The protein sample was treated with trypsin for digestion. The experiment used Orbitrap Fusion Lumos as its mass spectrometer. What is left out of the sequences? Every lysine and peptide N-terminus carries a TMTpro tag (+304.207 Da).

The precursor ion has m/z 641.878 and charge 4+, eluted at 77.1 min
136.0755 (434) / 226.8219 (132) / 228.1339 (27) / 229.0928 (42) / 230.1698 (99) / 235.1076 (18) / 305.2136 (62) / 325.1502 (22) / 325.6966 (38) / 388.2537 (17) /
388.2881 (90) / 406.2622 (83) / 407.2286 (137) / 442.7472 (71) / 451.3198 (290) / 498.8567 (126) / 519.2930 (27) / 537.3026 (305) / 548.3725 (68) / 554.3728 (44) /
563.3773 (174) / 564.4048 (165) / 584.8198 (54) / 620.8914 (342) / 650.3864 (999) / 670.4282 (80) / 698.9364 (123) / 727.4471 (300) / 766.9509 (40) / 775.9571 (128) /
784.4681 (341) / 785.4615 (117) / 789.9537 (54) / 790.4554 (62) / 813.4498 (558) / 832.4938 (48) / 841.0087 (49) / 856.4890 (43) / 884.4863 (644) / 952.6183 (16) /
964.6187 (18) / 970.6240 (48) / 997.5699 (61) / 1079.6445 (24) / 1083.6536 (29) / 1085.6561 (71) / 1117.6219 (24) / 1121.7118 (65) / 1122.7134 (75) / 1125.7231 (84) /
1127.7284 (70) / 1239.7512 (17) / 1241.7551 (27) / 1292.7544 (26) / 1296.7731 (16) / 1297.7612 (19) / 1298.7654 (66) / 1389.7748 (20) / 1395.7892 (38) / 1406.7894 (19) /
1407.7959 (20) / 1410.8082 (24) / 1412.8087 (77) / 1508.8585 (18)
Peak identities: [(650.3864, "b3"), (884.4863, "b5"), (813.4498, "b4"), (136.0755, "imm(Y)"), (620.8914, "y5^2"), (784.4681, "y9^2"), (537.3026, "b2"), (727.4471, "y8^2"), (451.3198, "y1"), (563.3773, "y4^2"), (564.4048, "y2"), (775.9571, "y9-NH3^2"), (498.8567, "y3^2"), (698.9364, "y7^2"), (406.2622, "b1"), (670.4282, "y6^2"), (305.2136, "whole tag"), (997.5699, "b6"), (841.0087, "y10^2"), (832.4938, "y10-NH3^2"), (554.3728, "y4-H2O^2"), (856.4890, "a5"), (229.0928, "internal NGG"), (228.1339, "internal IN"), (519.2930, "b2-H2O"), (235.1076, "internal YA")]
Putative peptide: TMLYAINGGVDEKLK
Est. probability: 0.99
Mods: only the fixed ones; Share of listed intensity explained: 74%; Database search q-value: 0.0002; Precursor neutral mass: 2563.483 Da